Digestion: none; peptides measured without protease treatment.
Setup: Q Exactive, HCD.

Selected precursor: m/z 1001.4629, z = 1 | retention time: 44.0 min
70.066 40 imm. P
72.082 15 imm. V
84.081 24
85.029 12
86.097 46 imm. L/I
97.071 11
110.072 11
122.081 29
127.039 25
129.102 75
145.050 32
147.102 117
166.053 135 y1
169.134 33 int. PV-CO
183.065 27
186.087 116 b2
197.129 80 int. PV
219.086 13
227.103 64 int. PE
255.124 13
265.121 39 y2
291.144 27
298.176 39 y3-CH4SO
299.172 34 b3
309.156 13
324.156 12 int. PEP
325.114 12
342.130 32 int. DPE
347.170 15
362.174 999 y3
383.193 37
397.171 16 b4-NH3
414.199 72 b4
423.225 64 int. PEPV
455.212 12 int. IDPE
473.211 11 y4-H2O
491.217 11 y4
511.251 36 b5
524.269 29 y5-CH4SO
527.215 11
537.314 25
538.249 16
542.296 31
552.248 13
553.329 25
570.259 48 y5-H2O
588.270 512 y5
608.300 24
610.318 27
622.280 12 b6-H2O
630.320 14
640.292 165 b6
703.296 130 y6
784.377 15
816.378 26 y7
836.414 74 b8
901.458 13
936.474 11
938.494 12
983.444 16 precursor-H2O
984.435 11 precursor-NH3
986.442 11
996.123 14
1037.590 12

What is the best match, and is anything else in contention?
GQIDPEPVM(ox) (99%)

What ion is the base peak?
Assignment for m/z 362.174: y3, i.e. the last 3 residues (PVM), charge 1+.

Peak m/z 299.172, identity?
m/z 299.172 is assigned as b3, that is, the first 3 residues (GQI), charge 1+.

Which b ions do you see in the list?
b2, b3, b4, b5, b6 and b8.

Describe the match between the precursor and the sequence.
The calculated m/z comes out at 1001.4608, for an error of +2.1 ppm.